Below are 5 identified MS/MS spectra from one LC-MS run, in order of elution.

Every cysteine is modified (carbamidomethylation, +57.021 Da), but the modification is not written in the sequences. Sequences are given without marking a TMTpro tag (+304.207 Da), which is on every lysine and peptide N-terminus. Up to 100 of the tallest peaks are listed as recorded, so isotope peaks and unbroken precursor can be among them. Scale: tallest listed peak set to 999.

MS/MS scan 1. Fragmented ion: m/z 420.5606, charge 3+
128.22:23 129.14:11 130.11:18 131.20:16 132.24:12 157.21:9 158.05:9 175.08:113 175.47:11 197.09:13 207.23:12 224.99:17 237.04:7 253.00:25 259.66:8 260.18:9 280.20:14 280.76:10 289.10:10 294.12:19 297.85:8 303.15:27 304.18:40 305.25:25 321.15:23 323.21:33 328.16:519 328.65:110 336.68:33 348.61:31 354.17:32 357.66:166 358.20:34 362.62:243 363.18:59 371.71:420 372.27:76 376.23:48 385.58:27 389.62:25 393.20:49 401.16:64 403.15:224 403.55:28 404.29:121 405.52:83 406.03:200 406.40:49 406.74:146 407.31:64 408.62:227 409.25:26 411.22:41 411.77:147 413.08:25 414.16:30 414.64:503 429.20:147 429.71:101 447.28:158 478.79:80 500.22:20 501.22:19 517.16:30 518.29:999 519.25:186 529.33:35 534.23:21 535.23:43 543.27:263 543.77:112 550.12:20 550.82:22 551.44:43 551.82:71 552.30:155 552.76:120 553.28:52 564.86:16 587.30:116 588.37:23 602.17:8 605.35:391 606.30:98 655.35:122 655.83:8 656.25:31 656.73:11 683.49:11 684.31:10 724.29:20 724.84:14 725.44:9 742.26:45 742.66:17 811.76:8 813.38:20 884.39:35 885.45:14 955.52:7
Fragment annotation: 175.08 y1 +R, 304.18 y2 +E, 403.15 y3 +V, 655.35 y5 +HD, 328.16 y5^2+, 813.38 y7 +AS, 407.31 y7^2+, 884.39 y8 +A, 376.23 b1 +A, 447.28 b2 +A, 605.35 b4 +AS, 303.15 b4^2+, 429.71 b6^2+ +HD, 478.79 b7^2+ +V, 543.27 b8^2+ +E, 587.30 b4-H2O, 362.62 y6-H2O^2+ or b5-H2O^2+, 371.71 y6^2+ or b5^2+, 518.29 y4 or b3, 414.64 precursor-H2O^3+, 588.37 b4-H2O M+1, 606.30 b4 M+1, 885.45 y8 M+1
Putative IDs: {"AAASHDVER": 0.99}
Precursor mass error: +0.7 ppm
Share of listed intensity explained: 57%
Species: Streptomyces formicae
Observed mass: 1258.660 Da

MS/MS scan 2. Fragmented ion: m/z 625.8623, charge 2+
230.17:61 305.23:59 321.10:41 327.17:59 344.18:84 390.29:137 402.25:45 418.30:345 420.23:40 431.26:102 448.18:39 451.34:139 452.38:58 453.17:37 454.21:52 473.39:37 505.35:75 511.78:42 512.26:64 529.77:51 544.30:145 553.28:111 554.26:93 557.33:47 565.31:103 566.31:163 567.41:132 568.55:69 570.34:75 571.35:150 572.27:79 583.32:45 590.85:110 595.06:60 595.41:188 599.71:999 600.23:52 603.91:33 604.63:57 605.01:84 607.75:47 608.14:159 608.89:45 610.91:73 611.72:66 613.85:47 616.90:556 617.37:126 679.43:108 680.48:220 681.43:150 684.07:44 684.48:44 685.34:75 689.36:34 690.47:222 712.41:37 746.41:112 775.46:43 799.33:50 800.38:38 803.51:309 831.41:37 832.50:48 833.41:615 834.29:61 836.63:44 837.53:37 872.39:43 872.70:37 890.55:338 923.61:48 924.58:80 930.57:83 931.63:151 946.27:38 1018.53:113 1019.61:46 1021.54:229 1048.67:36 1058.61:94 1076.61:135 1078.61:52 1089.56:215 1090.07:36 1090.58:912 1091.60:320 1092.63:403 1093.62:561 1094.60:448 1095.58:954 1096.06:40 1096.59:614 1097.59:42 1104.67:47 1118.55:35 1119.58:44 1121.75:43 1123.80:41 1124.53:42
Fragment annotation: 448.18 y3 +SWR, 689.36 y5 +QL, 746.41 y6 +G, 833.41 y7 +S, 418.30 b1 +I, 505.35 b2 +S, 690.47 b4 +GQ, 803.51 b5 +L, 890.55 b6 +S, 1076.61 b7 +W, 344.18 y2-NH3, 431.26 y3-NH3, 1058.61 b7-H2O, 390.29 a1, 1048.67 a7, 544.30 b3-H2O or y4-NH3, 616.90 precursor-H2O^2+, 834.29 y7 M+1
Putative IDs: {"ISGQLSWR": 0.99}
Precursor mass error: -0.3 ppm
Share of listed intensity explained: 24%
Species: Streptomyces formicae
Observed mass: 1249.710 Da

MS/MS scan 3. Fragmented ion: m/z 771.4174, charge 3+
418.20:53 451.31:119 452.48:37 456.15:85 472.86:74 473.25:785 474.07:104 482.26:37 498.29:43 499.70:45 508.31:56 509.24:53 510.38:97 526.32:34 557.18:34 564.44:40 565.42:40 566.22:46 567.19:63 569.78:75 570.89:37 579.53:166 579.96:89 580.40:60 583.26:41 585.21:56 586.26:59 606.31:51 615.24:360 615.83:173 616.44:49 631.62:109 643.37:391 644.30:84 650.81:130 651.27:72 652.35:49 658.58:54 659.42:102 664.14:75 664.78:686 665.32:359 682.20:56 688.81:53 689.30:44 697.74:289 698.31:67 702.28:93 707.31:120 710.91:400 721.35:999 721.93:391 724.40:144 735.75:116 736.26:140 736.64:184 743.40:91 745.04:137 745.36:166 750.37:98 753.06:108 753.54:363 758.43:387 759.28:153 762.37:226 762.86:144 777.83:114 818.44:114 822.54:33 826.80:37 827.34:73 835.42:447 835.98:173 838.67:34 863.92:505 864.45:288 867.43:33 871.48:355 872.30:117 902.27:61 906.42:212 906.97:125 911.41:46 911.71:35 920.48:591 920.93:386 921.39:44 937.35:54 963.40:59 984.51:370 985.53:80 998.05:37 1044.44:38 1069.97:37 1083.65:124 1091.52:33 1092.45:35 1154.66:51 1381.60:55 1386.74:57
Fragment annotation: 473.25 y5, 586.26 y6 +I, 643.37 y7 +G, 758.43 y8 +D, 871.48 y9 +L, 984.51 y10 +L, 1083.65 y11 +V, 1154.66 y12 +A, 659.42 b3 +QLL, 579.96 b7^2+, 615.24 b8^2+ +A, 664.78 b9^2+ +V, 721.35 b10^2+ +L, 777.83 b11^2+ +L, 835.42 b12^2+ +D, 863.92 b13^2+ +G, 920.48 b14^2+ +I, 818.44 y16-H2O^2+, 456.15 y5-NH3 or b5^2+, 474.07 y5 M+1, 644.30 y7 M+1, 759.28 y8 M+1, 872.30 y9 M+1, 985.53 y10 M+1
Putative IDs: {"QLLHDSCAVLLDGIPGSGR": 0.99}
Precursor mass error: +1.1 ppm
Share of listed intensity explained: 48%
Species: Streptomyces formicae
Observed mass: 2311.230 Da

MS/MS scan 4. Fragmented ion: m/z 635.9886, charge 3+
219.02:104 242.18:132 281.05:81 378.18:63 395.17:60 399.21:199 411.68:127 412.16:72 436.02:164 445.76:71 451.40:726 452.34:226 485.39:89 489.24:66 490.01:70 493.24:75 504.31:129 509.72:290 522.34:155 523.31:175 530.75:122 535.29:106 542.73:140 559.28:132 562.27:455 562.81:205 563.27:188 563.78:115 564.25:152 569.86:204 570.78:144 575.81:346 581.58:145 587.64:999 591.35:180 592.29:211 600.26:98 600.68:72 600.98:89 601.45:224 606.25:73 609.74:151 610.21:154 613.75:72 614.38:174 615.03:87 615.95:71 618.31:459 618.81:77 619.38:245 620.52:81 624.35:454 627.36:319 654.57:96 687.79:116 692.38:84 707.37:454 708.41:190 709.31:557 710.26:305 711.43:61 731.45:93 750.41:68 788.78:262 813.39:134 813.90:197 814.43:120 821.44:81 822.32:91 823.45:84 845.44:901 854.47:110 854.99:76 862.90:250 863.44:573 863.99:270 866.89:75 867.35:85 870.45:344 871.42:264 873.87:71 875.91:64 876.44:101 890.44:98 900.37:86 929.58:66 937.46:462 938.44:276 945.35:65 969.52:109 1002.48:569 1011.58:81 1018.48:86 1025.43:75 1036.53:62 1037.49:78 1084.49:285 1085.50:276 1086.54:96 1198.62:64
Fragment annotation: 399.21 y3 +SHR, 562.27 y4 +Y, 709.31 y5 +F, 411.68 y6^2+ +I, 937.46 y7 +D, 1036.53 y8 +V, 600.26 y9^2+ +Y, 493.24 b2 +MG, 592.29 b3 +V, 870.45 b5 +DY, 969.52 b6 +V, 485.39 b6^2+, 1084.49 b7 +D, 542.73 b7^2+, 866.89 b12^2+, 707.37 b4 or y11^2+, 710.26 y5 M+1, 938.44 y7 M+1
Putative IDs: {"MGVDYVDIFYSHR": 0.99}
Precursor mass error: +1.3 ppm
Share of listed intensity explained: 23%
Species: Streptomyces formicae
Observed mass: 1904.944 Da

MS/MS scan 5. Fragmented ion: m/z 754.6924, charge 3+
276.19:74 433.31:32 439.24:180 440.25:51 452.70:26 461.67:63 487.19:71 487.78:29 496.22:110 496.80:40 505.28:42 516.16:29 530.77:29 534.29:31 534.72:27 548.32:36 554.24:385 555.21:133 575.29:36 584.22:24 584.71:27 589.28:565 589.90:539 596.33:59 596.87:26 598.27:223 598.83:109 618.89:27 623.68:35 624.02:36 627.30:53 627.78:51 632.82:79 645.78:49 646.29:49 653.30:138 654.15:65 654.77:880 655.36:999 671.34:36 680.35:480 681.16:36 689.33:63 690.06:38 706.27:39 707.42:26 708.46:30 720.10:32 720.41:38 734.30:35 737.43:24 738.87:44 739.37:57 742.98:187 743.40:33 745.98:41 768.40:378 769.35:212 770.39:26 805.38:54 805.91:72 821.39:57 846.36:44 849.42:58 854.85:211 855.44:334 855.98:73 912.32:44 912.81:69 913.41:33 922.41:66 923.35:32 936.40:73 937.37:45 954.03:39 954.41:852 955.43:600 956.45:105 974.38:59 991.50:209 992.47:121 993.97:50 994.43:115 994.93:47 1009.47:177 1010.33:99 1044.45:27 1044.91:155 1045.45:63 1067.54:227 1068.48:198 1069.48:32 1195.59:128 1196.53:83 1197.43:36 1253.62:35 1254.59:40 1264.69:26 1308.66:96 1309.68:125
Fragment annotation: 276.19 y2 +TR, 439.24 y3 +Y, 554.24 y4 +D, 653.30 y5 +V, 768.40 y6 +D, 954.41 y7 +W, 1067.54 y8 +L, 534.29 y8^2+, 1253.62 y9 +W, 627.30 y9^2+, 433.31 b2 +GA, 548.32 b3 +D, 821.39 b6 +GTD, 922.41 b7 +T, 1009.47 b8 +S, 505.28 b8^2+, 1195.59 b9 +W, 598.27 b9^2+, 1308.66 b10 +L, 654.77 b10^2+, 805.38 b12^2+ +WD, 854.85 b13^2+ +V, 994.43 b15^2+ +DY, 1044.91 b16^2+ +T, 936.40 y7-H2O, 991.50 b8-H2O, 496.22 b8-H2O^2+, 589.28 b9-H2O^2+, 440.25 y3 M+1, 555.21 y4 M+1, 654.15 y5 M+1, 769.35 y6 M+1, 923.35 b7 M+1, 955.43 y7 M+1, 992.47 b8-H2O M+1, 1010.33 b8 M+1, 1196.53 b9 M+1
Putative IDs: {"GADGTDTSWLWDVDYTR": 0.99}
Precursor mass error: -0.3 ppm
Share of listed intensity explained: 57%
Species: Streptomyces formicae
Observed mass: 2261.055 Da

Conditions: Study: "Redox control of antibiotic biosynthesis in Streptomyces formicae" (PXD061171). Sample organism: Streptomyces formicae. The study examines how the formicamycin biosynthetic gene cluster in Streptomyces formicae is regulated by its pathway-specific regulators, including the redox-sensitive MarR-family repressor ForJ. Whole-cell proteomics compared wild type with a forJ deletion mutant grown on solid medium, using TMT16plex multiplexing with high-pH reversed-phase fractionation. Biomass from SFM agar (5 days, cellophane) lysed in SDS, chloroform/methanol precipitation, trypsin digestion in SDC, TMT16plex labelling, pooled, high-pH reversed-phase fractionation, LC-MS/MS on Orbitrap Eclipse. Recorded for this sample: material: whole-cell biomass; medium: SFM agar; time: 5 days growth. Enzyme: trypsin. How were the spectra acquired? On Orbitrap Eclipse, using CID. Fragments were measured at unit resolution, so match them within 0.5 m/z.